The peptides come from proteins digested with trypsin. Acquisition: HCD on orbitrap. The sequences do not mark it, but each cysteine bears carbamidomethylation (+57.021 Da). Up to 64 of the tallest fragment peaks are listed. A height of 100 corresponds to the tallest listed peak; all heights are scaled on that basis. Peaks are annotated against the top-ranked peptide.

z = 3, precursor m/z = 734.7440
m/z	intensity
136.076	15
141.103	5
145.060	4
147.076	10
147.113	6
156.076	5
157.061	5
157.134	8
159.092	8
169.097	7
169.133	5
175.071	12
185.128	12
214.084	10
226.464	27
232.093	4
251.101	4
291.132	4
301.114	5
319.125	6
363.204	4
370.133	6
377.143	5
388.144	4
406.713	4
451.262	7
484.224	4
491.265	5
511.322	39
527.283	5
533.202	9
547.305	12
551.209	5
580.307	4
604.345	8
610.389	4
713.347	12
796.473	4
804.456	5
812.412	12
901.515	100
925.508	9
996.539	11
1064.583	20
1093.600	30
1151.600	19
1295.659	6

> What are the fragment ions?
147.113 y1 +K; 511.322 y5; 610.389 y6 +V; 796.473 y7 +W; 1093.600 y10 +PAE; 547.305 y10²⁺; 185.128 b2 +AL; 527.283 b6; 713.347 b8 +AD; 812.412 b9 +V; 925.508 b10 +I; 996.539 b11 +A; 580.307 b7-H2O; 157.134 a2; 159.092 immonium W

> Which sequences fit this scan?
ALVDAGADVIALPAEWVPGPLK
How sure: secure

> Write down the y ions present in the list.
y1, y5, y6, y7 and y10.

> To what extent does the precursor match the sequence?
Taking 734.7438 as the calculated m/z, the error equals +0.3 ppm.

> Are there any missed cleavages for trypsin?
None.

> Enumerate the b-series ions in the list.
b2, b6, b8, b9, b10 and b11.